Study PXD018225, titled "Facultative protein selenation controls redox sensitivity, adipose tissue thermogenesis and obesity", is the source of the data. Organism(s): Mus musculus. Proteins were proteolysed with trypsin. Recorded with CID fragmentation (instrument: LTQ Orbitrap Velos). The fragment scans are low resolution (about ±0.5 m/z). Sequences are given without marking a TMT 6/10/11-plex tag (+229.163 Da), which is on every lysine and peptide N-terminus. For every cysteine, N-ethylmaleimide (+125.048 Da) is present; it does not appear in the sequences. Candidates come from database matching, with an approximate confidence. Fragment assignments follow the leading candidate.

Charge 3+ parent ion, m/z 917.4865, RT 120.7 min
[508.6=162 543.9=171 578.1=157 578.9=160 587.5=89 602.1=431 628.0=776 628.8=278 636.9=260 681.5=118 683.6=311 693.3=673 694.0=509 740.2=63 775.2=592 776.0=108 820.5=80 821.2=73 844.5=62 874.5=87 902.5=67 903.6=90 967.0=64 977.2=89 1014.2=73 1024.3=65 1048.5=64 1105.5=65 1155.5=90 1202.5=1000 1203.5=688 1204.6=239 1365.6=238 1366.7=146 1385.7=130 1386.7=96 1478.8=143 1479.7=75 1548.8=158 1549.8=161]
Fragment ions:
| m/z | ion |
|---|---|
| 820.5 | y5 |
| 1048.5 | y6 +C |
| 1105.5 | y7 +G |
| 1202.5 | y8 +P |
| 602.1 | y8^2+ |
| 1365.6 | y9 +Y |
| 683.6 | y9^2+ |
| 1478.8 | y10 +L |
| 740.2 | y10^2+ |
| 902.5 | b7 |
| 543.9 | b9^2+ +LA |
| 587.5 | b10^2+ +S |
| 636.9 | b11^2+ +V |
| 1385.7 | b12 +L |
| 693.3 | b12^2+ |
| 1548.8 | b13 +Y |
| 775.2 | b13^2+ |
| 1155.5 | b10-H2O |
| 628.0 | b11-H2O^2+ |
| 874.5 | a7 |
| 1203.5 | y8 isotope |
| 1366.7 | y9 isotope |
| 1386.7 | b12 isotope |
| 1479.7 | y10 isotope |
| 1549.8 | b13 isotope |
Ranking:
- SINSVDGLASVLYPGCDTLDK - 90%
Mods: only the fixed ones | Elemental formula: C115[13C]8H198N26[15N]2O40S | Theoretical neutral mass: 2749.4250 Da | Precursor mass error: +4.6 ppm | Share of listed intensity explained: 75% | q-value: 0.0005 | Precursor neutral mass: 2749.438 Da | Order not shown by the fragments: S1-G7, L8-A9, D17-K21